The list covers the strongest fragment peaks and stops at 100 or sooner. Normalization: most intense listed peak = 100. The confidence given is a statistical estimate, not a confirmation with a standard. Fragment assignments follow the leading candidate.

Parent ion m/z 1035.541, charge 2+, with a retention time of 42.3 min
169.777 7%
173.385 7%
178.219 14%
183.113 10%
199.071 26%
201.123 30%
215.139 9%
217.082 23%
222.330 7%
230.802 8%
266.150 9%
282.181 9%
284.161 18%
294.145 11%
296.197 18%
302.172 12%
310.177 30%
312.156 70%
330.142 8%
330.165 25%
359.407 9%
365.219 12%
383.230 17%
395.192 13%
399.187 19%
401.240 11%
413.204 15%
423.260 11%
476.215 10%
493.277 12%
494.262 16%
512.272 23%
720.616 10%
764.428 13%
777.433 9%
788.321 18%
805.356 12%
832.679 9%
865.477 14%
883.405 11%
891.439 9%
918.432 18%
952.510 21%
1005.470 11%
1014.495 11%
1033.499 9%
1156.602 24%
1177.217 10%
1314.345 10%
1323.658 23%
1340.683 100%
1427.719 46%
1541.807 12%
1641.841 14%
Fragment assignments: 183.113 = internal-SI-H2O, 199.071 = b2-H2O, 201.123 = internal-SI, 215.139 = internal-TL, 217.082 = b2, 302.172 = a3, 310.177 = y2, 312.156 = b3-H2O, 330.142 = internal-TNN, 330.165 = b3, 401.240 = internal-SIVT, 423.260 = y3, 476.215 = internal-PSGFS, 512.272 = b5-H2O, 764.428 = y6, 865.477 = y7, 952.510 = y8, 1156.602 = y10, 1323.658 = y12-NH3, 1340.683 = y12, 1427.719 = y13, 1641.841 = y15
Suggested sequence: ESIVTLSPSGFSTNNLIYK
Confidence: very strong, 99%
Modifications: none
Elemental formula: C93H148N22O31
Calculated mass: 2069.0681 Da
Precursor neutral mass: 2069.067 Da
Order not shown by the fragments: E1-S2, T5-L6, P8-S9, G10-F11, N14-L16, Y18-K19

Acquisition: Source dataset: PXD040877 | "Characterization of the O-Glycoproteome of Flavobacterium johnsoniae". The sample under study is from Flavobacterium johnsoniae UW101. Conditions of this sample: strain: UW101; extract: SDS-PAGE gel bands, trypsin digest. Digest: trypsin. Data were collected on Orbitrap Fusion Lumos.